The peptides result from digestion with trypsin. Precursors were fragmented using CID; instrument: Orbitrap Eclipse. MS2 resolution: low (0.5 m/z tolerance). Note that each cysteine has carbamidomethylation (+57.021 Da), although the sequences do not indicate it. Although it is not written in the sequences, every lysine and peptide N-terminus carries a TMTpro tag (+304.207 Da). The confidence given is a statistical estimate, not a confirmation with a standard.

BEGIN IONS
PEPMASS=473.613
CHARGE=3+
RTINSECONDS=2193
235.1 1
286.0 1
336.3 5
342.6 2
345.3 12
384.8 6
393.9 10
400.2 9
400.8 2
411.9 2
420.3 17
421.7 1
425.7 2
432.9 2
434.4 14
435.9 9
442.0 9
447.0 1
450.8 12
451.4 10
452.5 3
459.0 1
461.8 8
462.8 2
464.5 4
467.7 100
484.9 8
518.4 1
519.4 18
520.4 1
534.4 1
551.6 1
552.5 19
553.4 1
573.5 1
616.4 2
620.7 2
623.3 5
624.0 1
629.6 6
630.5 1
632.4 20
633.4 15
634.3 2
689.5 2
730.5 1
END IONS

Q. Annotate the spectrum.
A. 451.4 (y1 +K); 552.5 (y2 +T); 689.5 (y3 +H); 345.3 (y3(2+)); 393.9 (y4(2+) +P); 450.8 (y5(2+) +N); 519.4 (b2 +VD); 484.9 (b6(2+)); 384.8 (y4-H2O(2+)); 442.0 (y5-H2O(2+)); 434.4 (b5(2+) or y1-NH3); 467.7 (parent-H2O(3+)); 452.5 (y1+i); 520.4 (b2+i); 553.4 (y2+i)

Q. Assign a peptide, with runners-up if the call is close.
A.
  VDNPHTK	98%

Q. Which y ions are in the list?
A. y1, y2, y3, y4 and y5.

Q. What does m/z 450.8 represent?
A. It is y5(2+) at m/z 450.8: the last 5 residues (NPHTK), charge 2+.

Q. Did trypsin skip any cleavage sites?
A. There are none.

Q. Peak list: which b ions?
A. b2 and b6.